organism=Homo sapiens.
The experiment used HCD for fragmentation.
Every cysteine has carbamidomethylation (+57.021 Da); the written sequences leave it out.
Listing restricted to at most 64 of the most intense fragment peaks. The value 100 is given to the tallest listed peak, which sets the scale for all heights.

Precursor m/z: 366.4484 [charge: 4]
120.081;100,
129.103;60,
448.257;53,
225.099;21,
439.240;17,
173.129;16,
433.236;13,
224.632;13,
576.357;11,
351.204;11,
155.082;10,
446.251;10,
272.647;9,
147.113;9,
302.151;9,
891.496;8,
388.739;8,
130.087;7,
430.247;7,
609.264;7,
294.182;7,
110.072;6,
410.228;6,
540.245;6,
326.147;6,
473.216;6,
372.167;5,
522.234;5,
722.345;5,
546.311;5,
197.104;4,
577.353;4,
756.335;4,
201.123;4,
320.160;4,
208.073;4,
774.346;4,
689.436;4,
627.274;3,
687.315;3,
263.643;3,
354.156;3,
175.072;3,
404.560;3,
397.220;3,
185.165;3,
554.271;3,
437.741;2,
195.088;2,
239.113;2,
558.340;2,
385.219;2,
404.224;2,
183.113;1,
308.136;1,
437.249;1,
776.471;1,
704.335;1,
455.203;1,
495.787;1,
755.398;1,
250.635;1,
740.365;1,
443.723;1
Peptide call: FSHTVDSLKPGFK
Estimated probability: 99%
Alternative assignments: none in contention
PTMs: none; Chemical formula: C68H103N17O19; Theoretical neutral mass: 1461.7616 Da; Error: +2.0 ppm; Explained intensity: 84%; Cleavages seen: 12 of 12; Protein: Serpin B11 (SERPINB11, Q96P15); Species: Homo sapiens
Peak annotations:
120.081;100 F immonium,
129.103;60 y1-H2O,
448.257;53 y4,
225.099;21 internal SH,
439.240;17 y12^3,
173.129;16 internal TV-CO,
433.236;13 unknown,
224.632;13 y4^2,
576.357;11 y5,
351.204;11 y3,
155.082;10 internal PG,
446.251;10 y8^2,
272.647;9 unknown,
147.113;9 y1,
302.151;9 internal PGF,
891.496;8 y8,
388.739;8 y7^2,
130.087;7 y1-NH3,
430.247;7 y4-H2O,
609.264;7 unknown,
294.182;7 y2,
110.072;6 H immonium,
410.228;6 y11^3,
540.245;6 unknown,
326.147;6 internal SHT,
473.216;6 b4,
372.167;5 b3,
522.234;5 unknown,
722.345;5 unknown,
546.311;5 y10^2,
197.104;4 internal SH-CO,
577.353;4 unknown,
756.335;4 b7-H2O,
201.123;4 internal TV,
320.160;4 unknown,
208.073;4 unknown,
774.346;4 b7,
689.436;4 y6,
627.274;3 unknown,
687.315;3 b6,
263.643;3 unknown,
354.156;3 b3-H2O,
175.072;3 unknown,
404.560;3 unknown,
397.220;3 unknown,
185.165;3 unknown,
554.271;3 b5-H2O,
437.741;2 y8-NH3^2,
195.088;2 unknown,
239.113;2 internal HT,
558.340;2 unknown,
385.219;2 unknown,
404.224;2 unknown,
183.113;1 internal TV-H2O,
308.136;1 internal SHT-H2O,
437.249;1 y8-H2O^2,
776.471;1 y7,
704.335;1 unknown,
455.203;1 b4-H2O,
495.787;1 y9^2,
755.398;1 unknown,
250.635;1 unknown,
740.365;1 unknown,
443.723;1 unknown